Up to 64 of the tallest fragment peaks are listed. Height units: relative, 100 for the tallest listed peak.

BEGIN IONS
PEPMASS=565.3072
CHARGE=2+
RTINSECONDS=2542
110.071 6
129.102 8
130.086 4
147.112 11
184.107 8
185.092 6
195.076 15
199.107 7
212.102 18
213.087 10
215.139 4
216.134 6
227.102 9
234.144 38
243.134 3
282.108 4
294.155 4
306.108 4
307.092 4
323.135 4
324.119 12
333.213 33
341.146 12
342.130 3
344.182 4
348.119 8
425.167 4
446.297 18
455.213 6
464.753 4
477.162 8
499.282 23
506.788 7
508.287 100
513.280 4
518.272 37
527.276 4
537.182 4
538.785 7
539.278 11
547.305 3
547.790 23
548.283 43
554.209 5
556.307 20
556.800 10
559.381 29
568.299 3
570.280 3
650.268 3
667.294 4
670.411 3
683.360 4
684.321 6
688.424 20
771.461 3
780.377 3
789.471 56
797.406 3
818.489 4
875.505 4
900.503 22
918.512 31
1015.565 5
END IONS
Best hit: NPETELIVSK
Posterior probability: 99%
Modifications: none; Calculated monoisotopic mass: 1128.6027 Da; Matched intensity: 72%; Cleavages seen: 9 of 9; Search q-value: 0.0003; Residues whose order the peaks leave open: none
Interpreted peaks:
y1	147.112
y2	234.144
y3	333.213
y4	446.297
y5	559.381
y6	688.424
y7	789.471
y8	918.512
y9	1015.565
y9 2+	508.287
b2	212.102
b3	341.146
b6	684.321
b7	797.406
y1-H2O	129.102
y1-NH3	130.086
y2-H2O	216.134
y6-H2O	670.411
y7-H2O	771.461
y8-H2O	900.503
y9-H2O 2+	499.282
b2-NH3	195.076
b3-H2O	323.135
b3-NH3	324.119
b4-NH3	425.167
b5-NH3	554.209
b6-NH3	667.294
b7-NH3	780.377
a2	184.107
parent-H2O 2+	556.307
parent-NH3 2+	556.800
PE-CO internal	199.107
EL-CO internal	215.139
PE internal	227.102
EL internal	243.134
TEL internal	344.182
PETEL internal	570.280
PETELI internal	683.360

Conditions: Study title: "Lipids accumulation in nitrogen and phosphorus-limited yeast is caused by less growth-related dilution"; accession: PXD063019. Species listed for the study: Yarrowia lipolytica and Rhodotorula toruloides. Sample details: strain: IFO0880; material: cells; method: label-free data-dependent acquisition, Orbitrap Fusion Lumos. Proteolysis was carried out with trypsin. Note that fragmentation was by HCD.